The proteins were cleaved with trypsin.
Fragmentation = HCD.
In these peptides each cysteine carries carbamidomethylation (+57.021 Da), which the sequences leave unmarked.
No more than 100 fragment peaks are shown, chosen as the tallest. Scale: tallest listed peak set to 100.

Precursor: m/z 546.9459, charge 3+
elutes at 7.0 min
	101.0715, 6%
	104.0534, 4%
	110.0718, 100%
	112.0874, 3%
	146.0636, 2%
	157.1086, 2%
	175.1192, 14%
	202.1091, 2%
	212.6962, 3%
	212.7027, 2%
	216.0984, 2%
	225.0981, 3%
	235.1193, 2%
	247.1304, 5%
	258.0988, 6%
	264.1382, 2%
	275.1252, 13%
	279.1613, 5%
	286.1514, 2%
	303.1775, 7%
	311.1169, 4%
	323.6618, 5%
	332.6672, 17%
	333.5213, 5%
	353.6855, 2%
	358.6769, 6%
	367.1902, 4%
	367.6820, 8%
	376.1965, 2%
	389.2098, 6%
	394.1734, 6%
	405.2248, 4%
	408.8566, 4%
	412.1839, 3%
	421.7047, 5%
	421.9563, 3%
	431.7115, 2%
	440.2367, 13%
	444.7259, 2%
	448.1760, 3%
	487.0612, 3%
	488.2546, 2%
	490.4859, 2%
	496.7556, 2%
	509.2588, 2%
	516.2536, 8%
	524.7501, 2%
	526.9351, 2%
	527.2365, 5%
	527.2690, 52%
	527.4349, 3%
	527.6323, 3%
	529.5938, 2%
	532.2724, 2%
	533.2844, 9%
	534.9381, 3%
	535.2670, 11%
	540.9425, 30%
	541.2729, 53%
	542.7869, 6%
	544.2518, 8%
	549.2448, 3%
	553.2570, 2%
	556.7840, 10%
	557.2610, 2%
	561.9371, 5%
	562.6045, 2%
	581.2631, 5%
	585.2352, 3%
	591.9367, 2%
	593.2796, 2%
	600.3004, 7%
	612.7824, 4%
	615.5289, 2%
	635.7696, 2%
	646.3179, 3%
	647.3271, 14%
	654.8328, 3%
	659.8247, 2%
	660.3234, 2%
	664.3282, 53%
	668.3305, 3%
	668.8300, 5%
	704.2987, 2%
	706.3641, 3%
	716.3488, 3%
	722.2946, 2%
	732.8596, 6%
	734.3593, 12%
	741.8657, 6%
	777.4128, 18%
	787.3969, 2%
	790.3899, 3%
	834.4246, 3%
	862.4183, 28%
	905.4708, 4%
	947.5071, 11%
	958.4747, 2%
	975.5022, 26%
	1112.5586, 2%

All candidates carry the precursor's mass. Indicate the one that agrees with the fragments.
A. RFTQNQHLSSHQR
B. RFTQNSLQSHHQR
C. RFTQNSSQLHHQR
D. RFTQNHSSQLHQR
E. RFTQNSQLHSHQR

E fits best.

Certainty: near certain
Fragment assignments: Q immonium at 101.0715, H immonium at 110.0718, R-NH3 immonium at 112.0874, y1-H2O at 157.1086, y1 at 175.1192, int(SQ) at 216.0984, int(HS) at 225.0981, y4^2 at 264.1382, y2-NH3 at 286.1514, y2 at 303.1775, y5-H2O^2 at 323.6618, y5^2 at 332.6672, b6-H2O^2 at 358.6769, b6^2 at 367.6820, y6^2 at 389.2098, b3 at 405.2248, b7^2 at 431.7115, y3 at 440.2367, y7-NH3^2 at 444.7259, b8^2 at 488.2546, y8^2 at 496.7556, y4-H2O at 509.2588, b4-NH3 at 516.2536, y4 at 527.2690, b4 at 533.2844, p-H2O^3 at 540.9425, p-NH3^3 at 541.2729, b9^2 at 556.7840, b10^2 at 600.3004, y5-H2O at 646.3179, b5 at 647.3271, b11-H2O^2 at 659.8247, b11-H2O^2 iso1 at 660.3234, y5 at 664.3282, y11^2 at 668.3305, b11^2 at 668.8300, a6 at 706.3641, b6-H2O at 716.3488, b12^2 at 732.8596, b6 at 734.3593, y12^2 at 741.8657, y6 at 777.4128, a7 at 834.4246, b7 at 862.4183, y7 at 905.4708, a8 at 947.5071, b8-NH3 at 958.4747, b8 at 975.5022, b9 at 1112.5586